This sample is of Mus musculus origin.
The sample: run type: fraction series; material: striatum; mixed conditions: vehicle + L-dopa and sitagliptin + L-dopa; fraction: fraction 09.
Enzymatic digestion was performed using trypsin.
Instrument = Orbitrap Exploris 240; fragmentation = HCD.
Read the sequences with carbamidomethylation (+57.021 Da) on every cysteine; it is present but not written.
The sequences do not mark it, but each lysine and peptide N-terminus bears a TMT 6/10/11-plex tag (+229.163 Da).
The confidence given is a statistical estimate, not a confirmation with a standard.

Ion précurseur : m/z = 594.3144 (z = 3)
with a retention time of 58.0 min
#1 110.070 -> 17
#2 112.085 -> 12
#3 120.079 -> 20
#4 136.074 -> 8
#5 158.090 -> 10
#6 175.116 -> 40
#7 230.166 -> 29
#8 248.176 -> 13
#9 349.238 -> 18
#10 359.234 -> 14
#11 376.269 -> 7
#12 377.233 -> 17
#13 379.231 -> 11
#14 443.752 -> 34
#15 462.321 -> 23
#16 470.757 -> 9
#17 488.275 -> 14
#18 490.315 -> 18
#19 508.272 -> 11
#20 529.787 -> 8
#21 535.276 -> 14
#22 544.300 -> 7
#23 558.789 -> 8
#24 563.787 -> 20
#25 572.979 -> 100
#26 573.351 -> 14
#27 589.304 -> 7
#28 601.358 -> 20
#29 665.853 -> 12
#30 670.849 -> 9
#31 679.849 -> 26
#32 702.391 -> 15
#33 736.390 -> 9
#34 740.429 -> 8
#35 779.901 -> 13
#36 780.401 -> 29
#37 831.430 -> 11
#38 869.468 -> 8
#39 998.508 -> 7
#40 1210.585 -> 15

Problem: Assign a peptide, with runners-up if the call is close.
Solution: FIM(+15.99)EEERLELAR [0.99]

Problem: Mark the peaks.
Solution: 572.979 (prec-CH4SO^3+), 175.116 (y1), 443.752 (y7^2+), 230.166 (tag ion), 462.321 (a2), 120.079 (immonium F), 563.787 (y9-H2O^2+), 601.358 (y5), 349.238 (a1), 490.315 (b2), 377.233 (b1), 702.391 (b4-CH4SO), 359.234 (y3), 488.275 (y4), 573.351 (b3-CH4SO), 112.085 (immonium R-NH3), 379.231 (y6^2+), 831.430 (b5-CH4SO), 508.272 (y8^2+), 158.090 (y1-NH3), 869.468 (y7-NH3), 740.429 (y6-NH3), 998.508 (y8-NH3)

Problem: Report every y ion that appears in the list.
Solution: y1, y3, y4, y5, y6, y7 and y8.

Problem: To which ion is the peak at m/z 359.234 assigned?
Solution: m/z 359.234 corresponds to y3, i.e. the last 3 residues (LAR), charge 1+.